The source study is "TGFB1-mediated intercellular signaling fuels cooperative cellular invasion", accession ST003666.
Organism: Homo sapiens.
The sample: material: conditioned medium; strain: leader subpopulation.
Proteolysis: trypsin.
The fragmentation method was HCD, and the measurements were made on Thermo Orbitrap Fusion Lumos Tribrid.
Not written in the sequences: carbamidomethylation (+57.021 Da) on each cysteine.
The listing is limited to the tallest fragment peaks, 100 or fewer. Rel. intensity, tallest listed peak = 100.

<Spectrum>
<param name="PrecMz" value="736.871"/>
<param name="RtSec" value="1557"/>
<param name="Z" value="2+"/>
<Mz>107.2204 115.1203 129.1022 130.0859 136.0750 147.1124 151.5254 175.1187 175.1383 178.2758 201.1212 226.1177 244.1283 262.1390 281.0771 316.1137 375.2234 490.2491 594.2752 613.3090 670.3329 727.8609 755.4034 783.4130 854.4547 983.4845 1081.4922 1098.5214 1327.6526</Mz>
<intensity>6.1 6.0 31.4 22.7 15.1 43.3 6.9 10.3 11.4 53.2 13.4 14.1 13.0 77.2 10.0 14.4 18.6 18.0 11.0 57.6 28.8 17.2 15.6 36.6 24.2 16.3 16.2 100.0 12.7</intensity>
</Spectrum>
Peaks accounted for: 147.1124 (y1 +K); 262.1390 (y2 +D); 375.2234 (y3 +I); 490.2491 (y4 +D); 613.3090 (b5); 670.3329 (b6 +G); 783.4130 (b7 +L); 854.4547 (b8 +A); 983.4845 (b9 +E); 1098.5214 (b10 +D); 129.1022 (y1-H2O); 130.0859 (y1-NH3); 244.1283 (y2-H2O); 1081.4922 (b10-NH3); 727.8609 (precursor-H2O++); 316.1137 (int(AED))
Putative peptide: RPFPDGLAEDIDK (very strong)
PTMs: none | Molecular formula: C65H101N17O22 | Calculated mass: 1471.7307 Da | Explained intensity: 74% | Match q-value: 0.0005 | Organism: Homo sapiens | Cleavage: one end was not made by the enzyme